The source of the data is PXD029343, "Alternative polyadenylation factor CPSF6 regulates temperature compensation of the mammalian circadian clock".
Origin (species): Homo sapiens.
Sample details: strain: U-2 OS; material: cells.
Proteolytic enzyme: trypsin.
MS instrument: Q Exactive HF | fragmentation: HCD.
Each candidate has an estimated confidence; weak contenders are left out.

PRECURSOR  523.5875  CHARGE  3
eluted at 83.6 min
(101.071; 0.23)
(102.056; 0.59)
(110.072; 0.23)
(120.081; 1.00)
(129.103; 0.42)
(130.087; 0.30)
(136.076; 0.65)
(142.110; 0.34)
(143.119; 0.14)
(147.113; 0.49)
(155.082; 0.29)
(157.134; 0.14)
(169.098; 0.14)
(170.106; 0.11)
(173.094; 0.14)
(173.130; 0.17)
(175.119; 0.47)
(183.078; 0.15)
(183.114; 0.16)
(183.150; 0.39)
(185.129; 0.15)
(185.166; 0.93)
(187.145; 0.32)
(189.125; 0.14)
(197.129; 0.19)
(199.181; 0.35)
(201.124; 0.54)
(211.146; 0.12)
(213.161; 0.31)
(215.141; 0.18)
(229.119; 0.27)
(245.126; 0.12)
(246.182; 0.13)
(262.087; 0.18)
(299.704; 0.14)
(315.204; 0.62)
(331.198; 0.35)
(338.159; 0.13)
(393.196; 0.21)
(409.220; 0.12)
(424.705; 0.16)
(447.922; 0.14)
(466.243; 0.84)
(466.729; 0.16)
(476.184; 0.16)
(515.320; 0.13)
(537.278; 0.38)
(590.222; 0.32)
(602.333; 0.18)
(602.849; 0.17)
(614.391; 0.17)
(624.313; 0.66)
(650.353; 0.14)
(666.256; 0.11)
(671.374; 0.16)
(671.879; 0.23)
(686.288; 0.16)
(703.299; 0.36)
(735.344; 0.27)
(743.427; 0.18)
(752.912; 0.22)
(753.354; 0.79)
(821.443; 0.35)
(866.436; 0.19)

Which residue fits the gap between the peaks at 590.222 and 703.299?
A residue mass of 113.084, that of leucine or isoleucine (L/I), matches the observed gap of 113.077.

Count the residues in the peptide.
It contains 14 residues.

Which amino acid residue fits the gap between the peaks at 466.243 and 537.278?
That is a gap of 71.035, so it matches alanine (A) (residue mass 71.037).

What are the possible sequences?
#1 NDVM(+15.99)NLLESAGFSR - near certain, 99%

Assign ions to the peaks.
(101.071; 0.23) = ?
(102.056; 0.59) = imm(E)
(110.072; 0.23) = ?
(120.081; 1.00) = imm(F)
(129.103; 0.42) = ?
(130.087; 0.30) = ?
(136.076; 0.65) = ?
(142.110; 0.34) = ?
(143.119; 0.14) = ?
(147.113; 0.49) = ?
(155.082; 0.29) = ?
(157.134; 0.14) = ?
(169.098; 0.14) = ?
(170.106; 0.11) = ?
(173.094; 0.14) = ?
(173.130; 0.17) = ?
(175.119; 0.47) = y1
(183.078; 0.15) = ?
(183.114; 0.16) = ?
(183.150; 0.39) = ?
(185.129; 0.15) = ?
(185.166; 0.93) = ?
(187.145; 0.32) = ?
(189.125; 0.14) = ?
(197.129; 0.19) = ?
(199.181; 0.35) = ?
(201.124; 0.54) = ?
(211.146; 0.12) = ?
(213.161; 0.31) = ?
(215.141; 0.18) = ?
(229.119; 0.27) = ?
(245.126; 0.12) = y2-NH3
(246.182; 0.13) = ?
(262.087; 0.18) = ?
(299.704; 0.14) = ?
(315.204; 0.62) = ?
(331.198; 0.35) = ?
(338.159; 0.13) = ?
(393.196; 0.21) = ?
(409.220; 0.12) = y3
(424.705; 0.16) = ?
(447.922; 0.14) = ?
(466.243; 0.84) = y4
(466.729; 0.16) = ?
(476.184; 0.16) = b4
(515.320; 0.13) = ?
(537.278; 0.38) = y5
(590.222; 0.32) = b5
(602.333; 0.18) = ?
(602.849; 0.17) = ?
(614.391; 0.17) = ?
(624.313; 0.66) = y6
(650.353; 0.14) = ?
(666.256; 0.11) = ?
(671.374; 0.16) = ?
(671.879; 0.23) = ?
(686.288; 0.16) = b6-NH3
(703.299; 0.36) = b6
(735.344; 0.27) = y7-H2O
(743.427; 0.18) = ?
(752.912; 0.22) = ?
(753.354; 0.79) = y7
(821.443; 0.35) = ?
(866.436; 0.19) = y8

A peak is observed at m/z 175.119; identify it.
m/z 175.119 corresponds to y1, i.e. the last residue (R), charge 1+.

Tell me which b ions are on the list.
b4, b5 and b6.

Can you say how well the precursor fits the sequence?
The theoretical value, m/z 523.5840, yields a relative error of +6.8 ppm.

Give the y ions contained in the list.
y1, y3, y4, y5, y6, y7 and y8.